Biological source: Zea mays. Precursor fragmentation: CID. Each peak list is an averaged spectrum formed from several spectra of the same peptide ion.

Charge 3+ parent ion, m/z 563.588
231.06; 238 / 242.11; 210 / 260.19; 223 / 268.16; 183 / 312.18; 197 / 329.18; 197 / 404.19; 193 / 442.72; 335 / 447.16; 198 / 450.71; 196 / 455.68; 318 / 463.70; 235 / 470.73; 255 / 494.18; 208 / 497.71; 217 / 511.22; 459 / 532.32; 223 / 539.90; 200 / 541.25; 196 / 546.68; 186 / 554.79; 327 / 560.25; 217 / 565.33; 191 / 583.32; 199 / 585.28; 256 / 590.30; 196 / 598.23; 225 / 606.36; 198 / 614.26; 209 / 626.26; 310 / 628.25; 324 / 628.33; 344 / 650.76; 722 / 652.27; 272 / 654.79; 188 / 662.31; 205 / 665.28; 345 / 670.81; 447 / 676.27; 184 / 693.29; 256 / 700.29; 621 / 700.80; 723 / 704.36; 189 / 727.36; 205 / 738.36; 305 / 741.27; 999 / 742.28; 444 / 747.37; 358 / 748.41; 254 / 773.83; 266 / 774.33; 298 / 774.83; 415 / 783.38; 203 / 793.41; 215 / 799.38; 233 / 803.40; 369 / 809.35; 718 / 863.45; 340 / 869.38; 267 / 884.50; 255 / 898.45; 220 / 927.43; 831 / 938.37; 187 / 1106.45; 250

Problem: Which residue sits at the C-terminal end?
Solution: That is lysine (K).

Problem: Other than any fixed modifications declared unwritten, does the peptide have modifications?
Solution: Yes. Present: deamidation on N10 and carbamidomethylation on C13.

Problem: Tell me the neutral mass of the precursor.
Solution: It comes to 1687.742 Da, via (m/z − 1.00728) × 3.

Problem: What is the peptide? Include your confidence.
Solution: AAFVGHDHIN[Deamidated]DFC[Carbamidomethyl]GK
Estimated probability: 99%

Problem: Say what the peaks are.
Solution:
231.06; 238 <none> / 242.11; 210 <none> / 260.19; 223 <none> / 268.16; 183 <none> / 312.18; 197 <none> / 329.18; 197 <none> / 404.19; 193 <none> / 442.72; 335 <none> / 447.16; 198 <int(GHDH)> / 450.71; 196 <none> / 455.68; 318 <none> / 463.70; 235 <none> / 470.73; 255 <none> / 494.18; 208 <none> / 497.71; 217 <none> / 511.22; 459 <y4> / 532.32; 223 <none> / 539.90; 200 <y14(3+)> / 541.25; 196 <none> / 546.68; 186 <none> / 554.79; 327 <none> / 560.25; 217 <none> / 565.33; 191 <none> / 583.32; 199 <none> / 585.28; 256 <none> / 590.30; 196 <none> / 598.23; 225 <none> / 606.36; 198 <none> / 614.26; 209 <none> / 626.26; 310 <y5> / 628.25; 324 <none> / 628.33; 344 <none> / 650.76; 722 <y11(2+)> / 652.27; 272 <none> / 654.79; 188 <b12-NH3(2+)> / 662.31; 205 <none> / 665.28; 345 <none> / 670.81; 447 <none> / 676.27; 184 <none> / 693.29; 256 <none> / 700.29; 621 <y12(2+)> / 700.80; 723 <y12(2+)+i> / 704.36; 189 <none> / 727.36; 205 <none> / 738.36; 305 <none> / 741.27; 999 <y6> / 742.28; 444 <y6+i> / 747.37; 358 <none> / 748.41; 254 <none> / 773.83; 266 <y13(2+)> / 774.33; 298 <y13(2+)+i> / 774.83; 415 <y13(2+)+2i> / 783.38; 203 <none> / 793.41; 215 <none> / 799.38; 233 <none> / 803.40; 369 <none> / 809.35; 718 <y14(2+)> / 863.45; 340 <none> / 869.38; 267 <none> / 884.50; 255 <none> / 898.45; 220 <none> / 927.43; 831 <none> / 938.37; 187 <none> / 1106.45; 250 <y9>